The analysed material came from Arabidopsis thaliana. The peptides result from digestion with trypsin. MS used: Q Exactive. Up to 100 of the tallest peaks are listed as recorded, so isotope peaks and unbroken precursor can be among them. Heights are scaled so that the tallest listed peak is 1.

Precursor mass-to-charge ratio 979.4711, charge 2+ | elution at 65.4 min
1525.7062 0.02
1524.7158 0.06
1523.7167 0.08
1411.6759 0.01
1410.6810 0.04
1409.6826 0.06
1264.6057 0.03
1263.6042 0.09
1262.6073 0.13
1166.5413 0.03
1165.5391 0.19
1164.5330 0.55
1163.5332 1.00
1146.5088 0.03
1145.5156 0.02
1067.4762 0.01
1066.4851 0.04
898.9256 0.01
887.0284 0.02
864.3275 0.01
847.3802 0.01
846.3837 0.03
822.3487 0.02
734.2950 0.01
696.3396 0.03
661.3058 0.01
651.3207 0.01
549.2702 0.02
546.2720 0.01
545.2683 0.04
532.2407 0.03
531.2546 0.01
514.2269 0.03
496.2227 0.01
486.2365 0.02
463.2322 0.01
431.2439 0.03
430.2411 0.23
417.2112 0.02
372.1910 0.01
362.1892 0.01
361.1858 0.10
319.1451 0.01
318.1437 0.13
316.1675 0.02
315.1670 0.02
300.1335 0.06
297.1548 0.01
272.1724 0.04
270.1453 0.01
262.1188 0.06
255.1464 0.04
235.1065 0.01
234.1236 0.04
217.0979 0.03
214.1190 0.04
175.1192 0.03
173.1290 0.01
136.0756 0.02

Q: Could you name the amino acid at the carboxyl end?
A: Arginine, symbol R.

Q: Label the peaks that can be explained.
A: 1163.5332 y11, 1164.5330 y11 iso1, 430.2411 y4, 1165.5391 y11 iso2, 1262.6073 y12, 318.1437 b3-H2O, 361.1858 internal-VNF, 1263.6042 y12 iso1, 1523.7167 y14, 1409.6826 y13, 1524.7158 y14 iso1, 262.1188 internal-NF, 545.2683 y5, 1066.4851 y10, 255.1464 y2-NH3, 214.1190 internal-VN, 1410.6810 y13 iso1, 234.1236 internal-NF-CO, 272.1724 y2, 1146.5088 y11-NH3, 175.1192 y1, 532.2407 b5-NH3, 1264.6057 y12 iso2, 431.2439 y4 iso1, 696.3396 b6, 1166.5413 y11 iso3, 217.0979 b2-H2O, 549.2702 b5, 1145.5156 y11-H2O, 1525.7062 y14 iso2, 315.1670 internal-TVN, 136.0756 Y immonium, 417.2112 b4-H2O, 546.2720 y5 iso1, 531.2546 b5-H2O, 1411.6759 y13 iso2, 362.1892 internal-VNF iso1, 319.1451 b3-H2O iso1, 235.1065 b2, 297.1548 internal-TVN-H2O, 496.2227 y9-H2O++

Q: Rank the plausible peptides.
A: FSTVNFVPGYATEDSAPR - 0.99